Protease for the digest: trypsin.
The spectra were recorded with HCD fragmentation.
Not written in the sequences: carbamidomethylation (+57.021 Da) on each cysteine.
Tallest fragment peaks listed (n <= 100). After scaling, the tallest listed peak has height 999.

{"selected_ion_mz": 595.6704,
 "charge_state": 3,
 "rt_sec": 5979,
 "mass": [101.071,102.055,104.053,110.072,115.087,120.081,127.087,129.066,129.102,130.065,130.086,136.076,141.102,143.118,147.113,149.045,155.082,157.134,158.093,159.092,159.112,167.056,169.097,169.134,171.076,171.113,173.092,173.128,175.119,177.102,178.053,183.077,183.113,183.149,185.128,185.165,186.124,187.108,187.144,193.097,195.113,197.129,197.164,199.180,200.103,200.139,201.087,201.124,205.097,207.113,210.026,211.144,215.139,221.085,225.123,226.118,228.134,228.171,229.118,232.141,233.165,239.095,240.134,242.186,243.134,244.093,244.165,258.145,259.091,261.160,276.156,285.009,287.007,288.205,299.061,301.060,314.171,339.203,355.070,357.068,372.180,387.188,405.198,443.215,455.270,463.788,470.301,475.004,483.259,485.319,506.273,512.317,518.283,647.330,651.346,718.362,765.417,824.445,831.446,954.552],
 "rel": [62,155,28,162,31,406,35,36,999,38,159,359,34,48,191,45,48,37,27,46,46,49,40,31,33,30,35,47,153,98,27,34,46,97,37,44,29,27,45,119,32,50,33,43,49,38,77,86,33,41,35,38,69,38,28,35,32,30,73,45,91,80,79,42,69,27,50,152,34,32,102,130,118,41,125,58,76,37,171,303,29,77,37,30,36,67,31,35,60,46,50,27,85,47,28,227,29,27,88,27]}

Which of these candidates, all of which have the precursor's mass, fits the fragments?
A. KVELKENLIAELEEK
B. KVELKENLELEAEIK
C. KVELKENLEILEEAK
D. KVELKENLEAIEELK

Answer: A
b and y ions matched in the spectrum: 9 for A, 5 for B, 5 for C and 6 for D.

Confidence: 0.99
Peak annotations:
129.102: y(1)-H2O
718.362: y(6)
147.113: y(1)
130.086: y(1)-NH3
102.055: E immonium
258.145: y(2)-H2O
276.156: y(2)
831.446: y(7)
518.283: y(4)
387.188: y(3)-H2O
647.330: y(5)
211.144: b(2)-NH3
405.198: y(3)
339.203: b(3)-H2O
470.301: b(4)
228.171: b(2)
824.445: b(7)-NH3